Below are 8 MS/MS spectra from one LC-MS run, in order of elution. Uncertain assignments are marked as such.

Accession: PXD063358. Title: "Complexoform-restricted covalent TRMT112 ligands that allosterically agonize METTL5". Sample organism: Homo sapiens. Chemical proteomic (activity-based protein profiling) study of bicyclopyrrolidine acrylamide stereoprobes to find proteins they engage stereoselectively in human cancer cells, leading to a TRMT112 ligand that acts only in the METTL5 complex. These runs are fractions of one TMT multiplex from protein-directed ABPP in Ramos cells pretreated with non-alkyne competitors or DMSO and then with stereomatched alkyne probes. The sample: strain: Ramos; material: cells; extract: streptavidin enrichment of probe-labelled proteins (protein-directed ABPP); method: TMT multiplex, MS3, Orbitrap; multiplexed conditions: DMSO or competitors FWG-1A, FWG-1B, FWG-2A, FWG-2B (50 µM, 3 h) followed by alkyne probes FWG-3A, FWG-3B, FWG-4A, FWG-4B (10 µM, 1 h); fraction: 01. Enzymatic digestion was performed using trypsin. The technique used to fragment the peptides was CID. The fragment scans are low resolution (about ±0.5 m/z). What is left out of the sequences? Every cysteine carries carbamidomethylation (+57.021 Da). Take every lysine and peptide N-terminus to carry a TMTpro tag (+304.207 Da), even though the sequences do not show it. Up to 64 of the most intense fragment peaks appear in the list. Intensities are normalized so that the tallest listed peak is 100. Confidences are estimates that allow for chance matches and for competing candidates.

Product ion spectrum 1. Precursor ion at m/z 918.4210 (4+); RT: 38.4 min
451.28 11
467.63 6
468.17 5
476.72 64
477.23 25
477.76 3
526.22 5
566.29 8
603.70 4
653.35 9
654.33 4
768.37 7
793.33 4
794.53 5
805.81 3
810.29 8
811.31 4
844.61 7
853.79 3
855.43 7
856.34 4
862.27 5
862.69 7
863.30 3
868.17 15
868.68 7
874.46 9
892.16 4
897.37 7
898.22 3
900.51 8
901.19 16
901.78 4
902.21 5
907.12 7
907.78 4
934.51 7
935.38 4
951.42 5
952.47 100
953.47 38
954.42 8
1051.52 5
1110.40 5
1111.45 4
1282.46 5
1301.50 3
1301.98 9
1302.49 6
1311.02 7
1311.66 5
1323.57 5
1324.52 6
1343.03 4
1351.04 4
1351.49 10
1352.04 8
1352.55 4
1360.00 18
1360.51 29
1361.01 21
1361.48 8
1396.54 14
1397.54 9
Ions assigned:
y1: 451.28
b13^2+: 897.37
Top hit: ICAQCEMEHSADGLMEQMCSSDFVVK, probability 60%; alternatively something unlisted, probability 40%

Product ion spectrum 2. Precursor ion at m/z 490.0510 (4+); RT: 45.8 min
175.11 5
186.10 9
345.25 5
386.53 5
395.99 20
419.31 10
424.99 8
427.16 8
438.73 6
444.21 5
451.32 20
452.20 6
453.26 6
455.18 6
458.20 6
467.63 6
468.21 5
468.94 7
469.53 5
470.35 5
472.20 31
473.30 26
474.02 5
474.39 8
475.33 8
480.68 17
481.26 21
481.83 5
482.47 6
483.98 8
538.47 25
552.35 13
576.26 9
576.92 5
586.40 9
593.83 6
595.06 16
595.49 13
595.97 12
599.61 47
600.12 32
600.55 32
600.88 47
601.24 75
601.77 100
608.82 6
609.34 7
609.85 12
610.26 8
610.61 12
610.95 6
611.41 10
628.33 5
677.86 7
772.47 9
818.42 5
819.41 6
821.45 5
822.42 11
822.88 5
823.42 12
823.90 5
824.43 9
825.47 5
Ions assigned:
y1: 175.11
y3: 345.25
y5: 586.40
y7: 772.47
y8^2+: 451.32
b8^3+: 538.47
b9^3+: 576.26
Top hit: RKYESVLQLGR, probability 95%
Chemical formula: C75[13C]14H151N21[15N]4O23; Precursor error: -0.9 ppm; Backbone bonds with an ion: 6 of 10; Taxon: Homo sapiens

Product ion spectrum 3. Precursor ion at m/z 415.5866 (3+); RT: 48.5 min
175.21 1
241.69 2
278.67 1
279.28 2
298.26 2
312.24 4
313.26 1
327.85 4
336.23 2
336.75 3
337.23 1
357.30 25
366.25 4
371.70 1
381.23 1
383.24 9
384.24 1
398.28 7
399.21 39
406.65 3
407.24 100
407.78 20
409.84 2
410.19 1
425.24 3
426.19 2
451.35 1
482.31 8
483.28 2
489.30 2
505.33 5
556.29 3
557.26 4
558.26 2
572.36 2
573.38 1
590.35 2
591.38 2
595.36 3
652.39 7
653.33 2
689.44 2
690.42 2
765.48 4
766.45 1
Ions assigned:
y2: 312.24
y3: 425.24
y4: 556.29
b3: 590.35
y3-H2O: 407.24
Top hit: ALTVMLHR, probability 90%
Chemical formula: C49[13C]7H98N14[15N]2O13S; Precursor error: -1.3 ppm; Backbone bonds with an ion: 4 of 7; Taxon: Homo sapiens

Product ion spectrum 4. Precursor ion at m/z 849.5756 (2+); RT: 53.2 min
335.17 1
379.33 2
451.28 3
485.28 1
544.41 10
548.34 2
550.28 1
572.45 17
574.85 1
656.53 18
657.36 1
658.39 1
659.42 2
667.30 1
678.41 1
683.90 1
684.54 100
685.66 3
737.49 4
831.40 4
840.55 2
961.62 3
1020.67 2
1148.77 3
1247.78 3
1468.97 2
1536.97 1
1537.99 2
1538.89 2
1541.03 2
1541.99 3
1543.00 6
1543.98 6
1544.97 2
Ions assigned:
y1: 451.28
y3: 678.41
y6: 961.62
b1: 737.49
b4: 1020.67
b5: 1148.77
b6: 1247.78
y5-NH3: 831.40
Top hit: KLGIQVK, probability 90%
Chemical formula: C60[13C]21H143N13[15N]6O18; Precursor error: -1.1 ppm; Backbone bonds with an ion: 4 of 6

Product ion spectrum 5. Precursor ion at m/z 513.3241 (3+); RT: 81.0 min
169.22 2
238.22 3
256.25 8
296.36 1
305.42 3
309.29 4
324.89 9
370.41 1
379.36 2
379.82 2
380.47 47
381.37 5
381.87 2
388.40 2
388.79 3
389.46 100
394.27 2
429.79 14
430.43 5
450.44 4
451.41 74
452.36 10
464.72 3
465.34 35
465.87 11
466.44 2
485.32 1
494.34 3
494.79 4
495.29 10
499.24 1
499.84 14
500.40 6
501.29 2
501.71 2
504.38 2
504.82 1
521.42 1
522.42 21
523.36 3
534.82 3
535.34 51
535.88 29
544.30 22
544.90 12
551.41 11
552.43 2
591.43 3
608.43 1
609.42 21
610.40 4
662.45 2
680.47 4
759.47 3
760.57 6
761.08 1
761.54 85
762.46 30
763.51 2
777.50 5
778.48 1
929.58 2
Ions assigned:
y1: 451.41
y2: 522.42
y3: 609.42
y3^2+: 305.42
y4: 680.47
y5: 777.50
y5^2+: 389.46
y7^2+: 494.34
b2: 551.41
b3^2+: 324.89
b4: 761.54
b5^2+: 429.79
b6: 929.58
b6^2+: 465.34
y3-H2O: 591.43
y5-H2O: 759.47
y5-NH3: 760.57
y5-H2O^2+: 380.47
b7-H2O^2+: 499.84
b8^2+ or y8^2+: 544.30
b2 M+1: 552.43
y3 M+1: 610.40
b4 M+1: 762.46
y5 M+1: 778.48
Top hit: FVPLPASAK, probability 99%
Chemical formula: C61[13C]14H122N12[15N]4O17; Precursor error: -1.3 ppm; Backbone bonds with an ion: 7 of 8; Taxon: Homo sapiens

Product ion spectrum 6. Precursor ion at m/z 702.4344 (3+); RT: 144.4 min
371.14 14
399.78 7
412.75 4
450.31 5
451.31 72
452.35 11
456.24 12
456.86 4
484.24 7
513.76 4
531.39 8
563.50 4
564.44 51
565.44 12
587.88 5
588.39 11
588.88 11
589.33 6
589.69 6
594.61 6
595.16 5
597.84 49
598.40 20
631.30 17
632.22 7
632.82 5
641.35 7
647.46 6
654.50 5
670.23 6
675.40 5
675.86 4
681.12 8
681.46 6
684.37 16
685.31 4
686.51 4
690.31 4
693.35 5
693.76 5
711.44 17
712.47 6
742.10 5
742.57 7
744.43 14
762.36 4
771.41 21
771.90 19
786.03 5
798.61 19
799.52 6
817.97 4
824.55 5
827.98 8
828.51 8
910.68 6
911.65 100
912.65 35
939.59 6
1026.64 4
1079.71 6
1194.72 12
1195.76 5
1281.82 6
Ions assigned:
y1: 451.31
y2: 564.44
y3: 711.44
y4: 824.55
y4^2+: 412.75
y5: 939.59
y6: 1026.64
y6^2+: 513.76
y8: 1194.72
y8^2+: 597.84
y9^2+: 654.50
b2: 531.39
b3: 588.39
b5: 798.61
b6: 911.65
b6^2+: 456.24
b8: 1079.71
b10: 1281.82
b12^2+: 771.41
b13^2+: 827.98
y8-H2O^2+: 588.88
y1 M+1: 452.35
y2 M+1: 565.44
y3 M+1: 712.47
b5 M+1: 799.52
b6 M+1: 912.65
y8 M+1: 1195.76
Top hit: LLGPLLPASDLM[Oxidation]LK, probability 99%
Chemical formula: C85[13C]14H171N17[15N]4O25S; Precursor error: -0.6 ppm; Backbone bonds with an ion: 10 of 13; Taxon: Homo sapiens

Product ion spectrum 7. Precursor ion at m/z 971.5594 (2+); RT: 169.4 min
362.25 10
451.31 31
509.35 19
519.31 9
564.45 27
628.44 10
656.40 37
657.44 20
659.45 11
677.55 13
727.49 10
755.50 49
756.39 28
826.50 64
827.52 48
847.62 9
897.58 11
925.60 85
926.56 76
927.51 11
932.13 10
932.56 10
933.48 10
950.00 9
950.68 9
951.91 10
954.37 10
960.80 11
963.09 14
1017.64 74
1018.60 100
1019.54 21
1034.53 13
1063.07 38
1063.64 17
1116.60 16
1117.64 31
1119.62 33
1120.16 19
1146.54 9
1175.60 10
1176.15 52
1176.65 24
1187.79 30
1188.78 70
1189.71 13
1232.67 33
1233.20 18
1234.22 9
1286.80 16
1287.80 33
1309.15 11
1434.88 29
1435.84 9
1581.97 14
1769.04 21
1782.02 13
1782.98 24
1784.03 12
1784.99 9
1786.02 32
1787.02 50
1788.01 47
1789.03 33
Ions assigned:
y9: 1017.64
y10: 1116.60
y11: 1187.79
y12: 1286.80
b1: 362.25
b2: 509.35
b3: 656.40
b4: 755.50
b5: 826.50
b6: 925.60
a3: 628.44
a4: 727.49
a6: 897.58
b3 M+1: 657.44
b4 M+1: 756.39
Top hit: GFFVAVPVAVTFLDR, probability 90%
Chemical formula: C88[13C]7H145N19[15N]2O22; Precursor error: -0.3 ppm; Backbone bonds with an ion: 6 of 14; Taxon: Homo sapiens

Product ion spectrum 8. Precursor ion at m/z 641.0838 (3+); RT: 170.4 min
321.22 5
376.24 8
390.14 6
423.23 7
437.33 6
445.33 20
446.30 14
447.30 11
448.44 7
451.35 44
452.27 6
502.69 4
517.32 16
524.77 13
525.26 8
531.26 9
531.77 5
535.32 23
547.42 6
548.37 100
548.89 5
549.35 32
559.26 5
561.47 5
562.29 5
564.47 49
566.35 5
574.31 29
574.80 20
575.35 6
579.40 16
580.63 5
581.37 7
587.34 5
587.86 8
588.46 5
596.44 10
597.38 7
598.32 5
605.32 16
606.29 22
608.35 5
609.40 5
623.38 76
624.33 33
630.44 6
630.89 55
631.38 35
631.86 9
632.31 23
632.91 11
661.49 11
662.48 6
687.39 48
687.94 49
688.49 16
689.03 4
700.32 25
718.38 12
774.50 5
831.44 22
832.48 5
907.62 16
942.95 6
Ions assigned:
y1: 451.35
y2: 548.37
y3: 661.49
y4: 774.50
b7^2+: 524.77
b8^2+: 574.31
b9^2+: 630.89
b10^2+: 687.94
y2-NH3: 531.26
b2-H2O: 547.42
y1 M+1: 452.27
y3 M+1: 662.48
Top hit: LFLGLEAVILPK, probability 90%
Chemical formula: C81[13C]14H159N15[15N]4O21; Precursor error: -0.7 ppm; Backbone bonds with an ion: 5 of 11; Taxon: Homo sapiens